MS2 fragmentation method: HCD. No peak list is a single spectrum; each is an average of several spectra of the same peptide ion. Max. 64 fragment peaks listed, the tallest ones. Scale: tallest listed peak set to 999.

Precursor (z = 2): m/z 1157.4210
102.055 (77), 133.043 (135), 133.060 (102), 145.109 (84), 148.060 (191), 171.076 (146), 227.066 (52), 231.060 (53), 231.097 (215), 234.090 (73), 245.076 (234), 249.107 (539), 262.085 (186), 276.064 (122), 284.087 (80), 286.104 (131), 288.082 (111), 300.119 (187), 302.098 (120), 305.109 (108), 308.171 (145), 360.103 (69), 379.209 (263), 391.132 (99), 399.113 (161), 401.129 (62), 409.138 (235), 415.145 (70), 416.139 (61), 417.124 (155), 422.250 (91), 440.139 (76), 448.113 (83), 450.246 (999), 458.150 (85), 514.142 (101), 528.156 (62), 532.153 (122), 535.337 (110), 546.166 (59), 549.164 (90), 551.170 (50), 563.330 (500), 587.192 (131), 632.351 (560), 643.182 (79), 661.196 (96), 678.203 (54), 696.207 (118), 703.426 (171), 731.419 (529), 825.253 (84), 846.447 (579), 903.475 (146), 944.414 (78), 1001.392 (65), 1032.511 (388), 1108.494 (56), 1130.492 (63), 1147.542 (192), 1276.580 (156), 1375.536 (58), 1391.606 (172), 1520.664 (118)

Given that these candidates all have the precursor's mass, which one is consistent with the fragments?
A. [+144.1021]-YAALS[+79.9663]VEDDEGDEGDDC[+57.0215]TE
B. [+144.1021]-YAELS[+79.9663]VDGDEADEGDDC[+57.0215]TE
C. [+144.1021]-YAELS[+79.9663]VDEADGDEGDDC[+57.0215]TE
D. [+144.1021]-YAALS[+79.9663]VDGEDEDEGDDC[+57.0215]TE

Final answer: D, [+144.1021]-YAALS[+79.9663]VDGEDEDEGDDC[+57.0215]TE. Count the b and y ions that match: 9 for A, 7 for B, 7 for C and 11 for D.

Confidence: 99%
Peak assignments: imm E = 102.055, imm C(cam) = 133.043, intact tag = 145.109, y1 = 148.060, int ED-H2O = 227.066, int DD = 231.060, y2-H2O = 231.097, int C[+57.0215]T-CO = 234.090, int ED = 245.076, y2 = 249.107, int C[+57.0215]T = 262.085, int DC[+57.0215] = 276.064, int DGE-H2O = 284.087, int GDD = 288.082, int DGE = 302.098, b1 = 308.171, int DED = 360.103, b2 = 379.209, y3-H2O = 391.132, y3 = 409.138, int DGED = 417.124, a3 = 422.250, int GDDC[+57.0215] = 448.113, b3 = 450.246, a4 = 535.337, b4 = 563.330, b5-H3PO4 = 632.351, y6-H2O = 678.203, y6 = 696.207, b6-H3PO4 = 731.419, y7 = 825.253, b7-H3PO4 = 846.447, b8-H3PO4 = 903.475, b7 = 944.414, b9-H3PO4 = 1032.511, b9 = 1130.492, b10-H3PO4 = 1147.542, b11-H3PO4 = 1276.580, b12-H3PO4 = 1391.606, b13-H3PO4 = 1520.664